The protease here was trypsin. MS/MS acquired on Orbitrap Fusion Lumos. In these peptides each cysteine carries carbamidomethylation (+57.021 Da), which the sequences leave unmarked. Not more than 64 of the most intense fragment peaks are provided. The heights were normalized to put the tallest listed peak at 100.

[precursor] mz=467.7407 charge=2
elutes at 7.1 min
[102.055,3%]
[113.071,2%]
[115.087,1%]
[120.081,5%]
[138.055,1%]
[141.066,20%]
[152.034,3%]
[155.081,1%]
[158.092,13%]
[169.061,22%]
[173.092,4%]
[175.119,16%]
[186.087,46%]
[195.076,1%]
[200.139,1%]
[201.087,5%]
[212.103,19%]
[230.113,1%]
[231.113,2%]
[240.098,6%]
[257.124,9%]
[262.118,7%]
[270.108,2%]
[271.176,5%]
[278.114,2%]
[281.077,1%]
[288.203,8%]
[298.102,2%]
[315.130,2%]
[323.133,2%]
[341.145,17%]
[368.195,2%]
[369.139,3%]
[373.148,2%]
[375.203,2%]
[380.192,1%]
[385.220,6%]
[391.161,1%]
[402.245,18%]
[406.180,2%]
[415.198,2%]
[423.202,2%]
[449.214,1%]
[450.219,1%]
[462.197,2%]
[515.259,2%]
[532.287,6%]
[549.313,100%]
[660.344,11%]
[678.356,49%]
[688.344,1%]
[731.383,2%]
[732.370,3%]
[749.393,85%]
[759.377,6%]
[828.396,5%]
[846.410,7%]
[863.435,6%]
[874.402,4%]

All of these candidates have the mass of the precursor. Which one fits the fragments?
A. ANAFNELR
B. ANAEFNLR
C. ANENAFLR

B fits best.

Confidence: 99%
Explained peaks: imm E 102.06, imm F 120.08, a2 158.09, b2-NH3 169.06, internal AE-CO 173.09, y1 175.12, b2 186.09, internal AE 201.09, b3-NH3 240.10, b3 257.12, internal FN 262.12, y2-NH3 271.18, y2 288.20, internal NAE 315.13, b4-NH3 369.14, internal EFN-H2O 373.15, y6²⁺ 375.20, y3-NH3 385.22, internal EFN 391.16, y3 402.25, internal NAEF 462.20, y4-NH3 532.29, y4 549.31, y5-H2O 660.34, y5 678.36, y6-H2O 731.38, y6-NH3 732.37, y6 749.39, y7-NH3 846.41, y7 863.44